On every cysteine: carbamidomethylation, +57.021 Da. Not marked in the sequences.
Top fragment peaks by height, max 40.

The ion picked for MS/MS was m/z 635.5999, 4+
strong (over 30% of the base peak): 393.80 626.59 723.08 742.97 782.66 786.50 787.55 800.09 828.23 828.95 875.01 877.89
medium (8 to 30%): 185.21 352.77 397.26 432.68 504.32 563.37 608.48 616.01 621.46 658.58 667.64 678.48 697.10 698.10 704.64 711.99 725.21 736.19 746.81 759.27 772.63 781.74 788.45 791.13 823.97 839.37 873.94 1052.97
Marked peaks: 786.50 (y7), 393.80 (y7++), 697.10 (y13++), 781.74 (y15++ +AV), 873.94 (y17++ +AL), 1052.97 (y21++), 621.46 (b6), 397.26 (b8++ +TA), 432.68 (b9++ +A), 678.48 (b14++), 742.97 (b15++ +E), 828.23 (b17++ +LG), 877.89 (b18++ +V), 746.81 (y14++ or b23+++), 787.55 (y7 M+1)
Possible peptides:
1) HNALNATAALAVAHELGVPSDAIRK [very likely, 90%]
PTMs: none | Molecular formula: C110H183N35O34 | Calculated monoisotopic mass: 2538.3667 Da | Protein: UDP-N-acetylmuramate--L-alanine ligase (murC, A9VWV4) | Position in protein: 286-310 | Species: Methylorubrum extorquens | Measured neutral mass: 2538.370 Da | Order taken from the database: H1-L4, N5-A6, T7-A8, A11-V12, A13-H14, L16-G17, P19-K25

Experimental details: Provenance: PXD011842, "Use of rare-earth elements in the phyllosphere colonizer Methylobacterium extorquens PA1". The sample analysed here came from Methylorubrum extorquens PA1. The sample: strain: PA1; material: bacterial cells. Digestion: trypsin. The spectra come from Orbitrap Fusion, and fragmentation was by HCD. The fragment scans are low resolution (about ±0.5 m/z).